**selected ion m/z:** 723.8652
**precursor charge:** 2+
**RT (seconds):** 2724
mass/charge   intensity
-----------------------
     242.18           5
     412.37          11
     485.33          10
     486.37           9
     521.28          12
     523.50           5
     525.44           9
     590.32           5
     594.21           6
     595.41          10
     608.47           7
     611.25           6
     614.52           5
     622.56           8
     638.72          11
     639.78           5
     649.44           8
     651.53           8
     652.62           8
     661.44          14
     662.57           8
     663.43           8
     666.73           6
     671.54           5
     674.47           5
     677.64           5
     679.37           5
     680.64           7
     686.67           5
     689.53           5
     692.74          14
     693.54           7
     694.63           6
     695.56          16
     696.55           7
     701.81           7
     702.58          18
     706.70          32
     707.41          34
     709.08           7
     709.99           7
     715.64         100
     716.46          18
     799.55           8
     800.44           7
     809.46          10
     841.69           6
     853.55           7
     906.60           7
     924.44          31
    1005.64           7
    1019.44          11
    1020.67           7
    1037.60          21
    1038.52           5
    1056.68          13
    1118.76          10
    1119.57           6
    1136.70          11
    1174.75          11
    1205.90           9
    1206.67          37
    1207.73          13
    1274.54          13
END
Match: [Carbamidomethyl]-LASNENLYGPSPK
Confidence: about even, 60%
Close rivals: n/a
Observed mass: 1445.716 Da
Fragment annotation: 242.18 (b2), 485.33 (y5), 638.72 (y12^2), 799.55 (b7), 1019.44 (b9), 1118.76 (y10), 1119.57 (y10 iso1)

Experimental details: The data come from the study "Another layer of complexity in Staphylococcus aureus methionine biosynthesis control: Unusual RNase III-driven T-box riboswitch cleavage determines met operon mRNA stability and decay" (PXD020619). The sample material stems from Staphylococcus aureus subsp. aureus str. Newman. Sample conditions: strain: Newman; material: cells; medium: chemically defined medium without methionine; treatment: methionine addition after methionine deprivation; dose: 10 mM methionine; time: 60 min after methionine addition; method: Orbitrap Elite, label-free. The peptides result from digestion with trypsin. Note that fragmentation was by CID. Fragment masses are of low resolution, good to about 0.5 m/z.